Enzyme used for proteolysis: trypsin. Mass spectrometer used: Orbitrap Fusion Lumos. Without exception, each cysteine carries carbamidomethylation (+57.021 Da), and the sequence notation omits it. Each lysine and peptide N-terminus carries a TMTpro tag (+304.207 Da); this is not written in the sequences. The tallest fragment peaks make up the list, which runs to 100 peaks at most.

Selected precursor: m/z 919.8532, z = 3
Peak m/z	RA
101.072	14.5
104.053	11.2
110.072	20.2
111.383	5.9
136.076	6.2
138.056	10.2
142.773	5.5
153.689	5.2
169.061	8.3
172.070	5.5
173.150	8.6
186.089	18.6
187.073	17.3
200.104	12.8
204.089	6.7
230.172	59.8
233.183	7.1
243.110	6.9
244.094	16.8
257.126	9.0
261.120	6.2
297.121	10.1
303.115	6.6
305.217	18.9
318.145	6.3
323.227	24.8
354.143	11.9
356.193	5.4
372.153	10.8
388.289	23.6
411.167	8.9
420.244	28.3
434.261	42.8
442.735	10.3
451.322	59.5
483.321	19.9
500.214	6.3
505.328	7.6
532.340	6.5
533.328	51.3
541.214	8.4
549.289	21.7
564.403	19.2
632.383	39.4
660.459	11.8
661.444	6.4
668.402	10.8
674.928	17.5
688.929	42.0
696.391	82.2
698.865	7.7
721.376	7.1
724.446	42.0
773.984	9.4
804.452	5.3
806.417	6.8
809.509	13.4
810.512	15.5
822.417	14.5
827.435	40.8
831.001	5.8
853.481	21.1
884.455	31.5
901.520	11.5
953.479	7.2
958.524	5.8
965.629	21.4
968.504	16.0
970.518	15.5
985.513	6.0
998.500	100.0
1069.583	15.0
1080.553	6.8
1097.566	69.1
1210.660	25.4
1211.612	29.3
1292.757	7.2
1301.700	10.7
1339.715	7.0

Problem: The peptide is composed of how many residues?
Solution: Peptide length = 16 residues.

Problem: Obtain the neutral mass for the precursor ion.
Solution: 2756.538 Da, which is the difference m/z − 1.00728 multiplied by 3.

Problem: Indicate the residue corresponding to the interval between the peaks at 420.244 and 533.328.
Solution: Measured gap 113.084 versus residue mass 113.084: a match to leucine or isoleucine (L/I).

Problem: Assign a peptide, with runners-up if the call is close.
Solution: DLKPSNLAVNEDCELK (very strong, 99%)

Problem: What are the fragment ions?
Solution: 305.217: whole tag | 420.244: b1 | 451.322: y1 | 483.321: b3^2 | 505.328: a2 | 533.328: b2 | 564.403: y2 | 632.383: b6^2 | 688.929: b7^2 | 724.446: b8^2 | 773.984: b9^2 | 831.001: b10^2 | 853.481: y4 | 965.629: b3 | 968.504: y5 | 1097.566: y6 | 1211.612: y7

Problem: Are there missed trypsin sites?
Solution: There are none.